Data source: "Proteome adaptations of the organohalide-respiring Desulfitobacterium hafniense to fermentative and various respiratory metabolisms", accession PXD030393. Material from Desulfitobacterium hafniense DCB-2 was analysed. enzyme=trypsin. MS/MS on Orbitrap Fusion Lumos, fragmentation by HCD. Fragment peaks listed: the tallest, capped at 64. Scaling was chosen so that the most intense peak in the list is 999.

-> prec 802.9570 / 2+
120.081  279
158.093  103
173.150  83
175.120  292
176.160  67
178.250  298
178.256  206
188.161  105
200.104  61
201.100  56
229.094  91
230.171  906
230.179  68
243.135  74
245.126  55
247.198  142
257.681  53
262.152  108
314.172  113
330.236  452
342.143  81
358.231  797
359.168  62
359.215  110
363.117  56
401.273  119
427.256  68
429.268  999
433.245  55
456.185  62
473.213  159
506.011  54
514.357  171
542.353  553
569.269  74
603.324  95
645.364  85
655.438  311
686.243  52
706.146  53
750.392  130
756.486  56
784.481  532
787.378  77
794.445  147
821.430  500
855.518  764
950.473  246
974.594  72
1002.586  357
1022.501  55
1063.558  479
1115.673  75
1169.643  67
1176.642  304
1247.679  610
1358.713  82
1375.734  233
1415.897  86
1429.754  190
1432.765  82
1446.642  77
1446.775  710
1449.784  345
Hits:
1. [+229.1629]-QAILEAFLNNSR - 99%
PTMs: a TMT 6/10/11-plex tag on the N-terminus; Calculated mass: 1603.8885 Da; Share of listed intensity explained: 73%; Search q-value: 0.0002
Explained peaks: {"F immonium": 120.08, "y1-NH3": 158.09, "y1": 175.12, "int. NN-CO": 201.10, "int. NN": 229.09, "intact tag": 230.17, "int. LE": 243.14, "y2-NH3": 245.13, "y2": 262.15, "int. LEA": 314.17, "a1": 330.24, "b1": 358.23, "y3-NH3": 359.17, "a2": 401.27, "int. AILE": 427.26, "b2": 429.27, "y4-NH3": 473.21, "a3": 514.36, "b3": 542.35, "y5": 603.32, "b4": 655.44, "y6": 750.39, "a5": 756.49, "b5": 784.48, "precursor-NH3^2": 794.45, "y7": 821.43, "b6": 855.52, "y8": 950.47, "a7": 974.59, "b7": 1002.59, "y9": 1063.56, "b8": 1115.67, "y10": 1176.64, "y11": 1247.68}